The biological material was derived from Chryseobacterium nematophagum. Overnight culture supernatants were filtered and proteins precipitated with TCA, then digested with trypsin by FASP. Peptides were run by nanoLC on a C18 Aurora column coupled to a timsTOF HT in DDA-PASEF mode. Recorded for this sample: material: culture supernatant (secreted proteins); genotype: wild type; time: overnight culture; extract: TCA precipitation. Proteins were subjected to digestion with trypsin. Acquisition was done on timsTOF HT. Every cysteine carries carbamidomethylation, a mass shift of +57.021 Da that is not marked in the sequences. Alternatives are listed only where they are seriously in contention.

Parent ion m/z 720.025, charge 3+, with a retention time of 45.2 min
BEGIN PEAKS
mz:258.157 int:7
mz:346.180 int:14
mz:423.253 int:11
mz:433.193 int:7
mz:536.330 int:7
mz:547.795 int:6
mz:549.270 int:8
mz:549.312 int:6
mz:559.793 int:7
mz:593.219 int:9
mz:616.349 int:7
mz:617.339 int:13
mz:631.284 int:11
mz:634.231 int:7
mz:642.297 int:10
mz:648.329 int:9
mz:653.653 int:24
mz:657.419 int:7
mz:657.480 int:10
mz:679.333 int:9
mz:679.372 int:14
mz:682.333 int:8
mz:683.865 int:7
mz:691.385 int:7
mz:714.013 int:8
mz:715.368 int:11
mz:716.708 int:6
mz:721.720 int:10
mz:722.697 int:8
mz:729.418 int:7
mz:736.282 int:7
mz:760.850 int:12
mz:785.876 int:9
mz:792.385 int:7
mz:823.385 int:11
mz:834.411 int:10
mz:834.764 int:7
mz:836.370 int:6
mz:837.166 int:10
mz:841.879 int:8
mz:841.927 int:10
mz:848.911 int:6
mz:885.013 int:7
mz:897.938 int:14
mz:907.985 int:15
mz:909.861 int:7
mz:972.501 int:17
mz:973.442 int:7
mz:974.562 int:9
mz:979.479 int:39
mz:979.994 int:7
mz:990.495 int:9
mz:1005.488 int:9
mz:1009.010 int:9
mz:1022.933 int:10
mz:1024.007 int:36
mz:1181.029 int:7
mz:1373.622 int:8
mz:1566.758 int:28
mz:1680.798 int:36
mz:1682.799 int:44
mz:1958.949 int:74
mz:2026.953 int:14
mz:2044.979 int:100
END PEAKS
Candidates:
1. ISYLDSYTKDN[+0.9840]SSFILYK, probability 0.75
Observed mass: 2157.053 Da
Assignments:
BEGIN PEAKS
mz:258.157 int:7 (?)
mz:346.180 int:14 (b3-H2O)
mz:423.253 int:11 (y3)
mz:433.193 int:7 (?)
mz:536.330 int:7 (?)
mz:547.795 int:6 (?)
mz:549.270 int:8 (?)
mz:549.312 int:6 (?)
mz:559.793 int:7 (?)
mz:593.219 int:9 (?)
mz:616.349 int:7 (?)
mz:617.339 int:13 (?)
mz:631.284 int:11 (?)
mz:634.231 int:7 (?)
mz:642.297 int:10 (b11-H2O++)
mz:648.329 int:9 (?)
mz:653.653 int:24 (?)
mz:657.419 int:7 (?)
mz:657.480 int:10 (?)
mz:679.333 int:9 (b6)
mz:679.372 int:14 (?)
mz:682.333 int:8 (y17+++)
mz:683.865 int:7 (?)
mz:691.385 int:7 (?)
mz:714.013 int:8 (prec-H2O+++)
mz:715.368 int:11 (?)
mz:716.708 int:6 (?)
mz:721.720 int:10 (?)
mz:722.697 int:8 (?)
mz:729.418 int:7 (?)
mz:736.282 int:7 (?)
mz:760.850 int:12 (?)
mz:785.876 int:9 (?)
mz:792.385 int:7 (?)
mz:823.385 int:11 (?)
mz:834.411 int:10 (?)
mz:834.764 int:7 (?)
mz:836.370 int:6 (?)
mz:837.166 int:10 (?)
mz:841.879 int:8 (?)
mz:841.927 int:10 (?)
mz:848.911 int:6 (?)
mz:885.013 int:7 (?)
mz:897.938 int:14 (y15++)
mz:907.985 int:15 (?)
mz:909.861 int:7 (?)
mz:972.501 int:17 (y8)
mz:973.442 int:7 (?)
mz:974.562 int:9 (?)
mz:979.479 int:39 (y16++)
mz:979.994 int:7 (?)
mz:990.495 int:9 (?)
mz:1005.488 int:9 (?)
mz:1009.010 int:9 (?)
mz:1022.933 int:10 (?)
mz:1024.007 int:36 (?)
mz:1181.029 int:7 (?)
mz:1373.622 int:8 (?)
mz:1566.758 int:28 (y13)
mz:1680.798 int:36 (?)
mz:1682.799 int:44 (?)
mz:1958.949 int:74 (?)
mz:2026.953 int:14 (y17-H2O)
mz:2044.979 int:100 (y17)
END PEAKS